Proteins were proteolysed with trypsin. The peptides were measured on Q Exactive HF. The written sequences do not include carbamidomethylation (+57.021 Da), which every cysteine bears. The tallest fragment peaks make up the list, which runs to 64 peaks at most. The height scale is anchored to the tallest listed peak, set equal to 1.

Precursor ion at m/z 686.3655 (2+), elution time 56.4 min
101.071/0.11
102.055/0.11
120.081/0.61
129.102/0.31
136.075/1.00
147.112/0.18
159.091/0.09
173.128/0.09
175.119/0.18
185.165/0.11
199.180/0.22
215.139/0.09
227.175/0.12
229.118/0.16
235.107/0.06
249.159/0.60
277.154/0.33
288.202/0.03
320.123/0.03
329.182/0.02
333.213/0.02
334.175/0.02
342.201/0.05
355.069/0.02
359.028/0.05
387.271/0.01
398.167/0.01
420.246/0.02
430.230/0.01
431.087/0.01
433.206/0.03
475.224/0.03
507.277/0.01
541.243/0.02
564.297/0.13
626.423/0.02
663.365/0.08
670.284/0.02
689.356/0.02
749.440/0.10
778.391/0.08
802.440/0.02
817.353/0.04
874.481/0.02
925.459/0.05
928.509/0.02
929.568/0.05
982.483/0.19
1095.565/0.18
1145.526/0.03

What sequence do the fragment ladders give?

The uncharged mass of the precursor at m/z 686.3655 (2+) is 1370.716 Da.

We read the y series from the C-terminus, starting from water plus a proton (19.018):
y1 147.112: +128.094 = K
y3 333.213: +186.101 = a mass that would fit S + V
y4 420.246: +87.033 = S
y5 507.277: +87.031 = S
y6 564.297: +57.020 = G
y7 663.365: +99.068 = V
y8 778.391: +115.026 = D
y9 925.459: +147.068 = F
y10 982.483: +57.024 = G
y11 1095.565: +113.082 = L/I
Last y ion to whole peptide (MH+): 276.16 = a mass that would fit L/I + Y

The steps fix [gap 276.16]LGFDVGSS[gap 186.101]K, where a mass stands for residues that they leave open. Leu and Ile weigh the same, so both are written L.

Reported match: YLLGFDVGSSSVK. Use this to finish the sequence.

The gap of 276.16 is YL, calculated 276.147.
The gap of 186.101 is SV, calculated 186.100.
Total: 1370.708 Da calculated, 1370.716 Da from the precursor.

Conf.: 90%
Interpreted peaks: F immonium (120.08), y1-H2O (129.10), Y immonium (136.08), y1 (147.11), internal-LL-CO (199.18), internal-LL (227.18), a2 (249.16), b2 (277.15), internal-GFD (320.12), y3 (333.21), y4 (420.25), internal-LGFD (433.21), y5 (507.28), y6 (564.30), y7 (663.37), y8 (778.39), y9 (925.46), y10 (982.48), y11 (1095.57)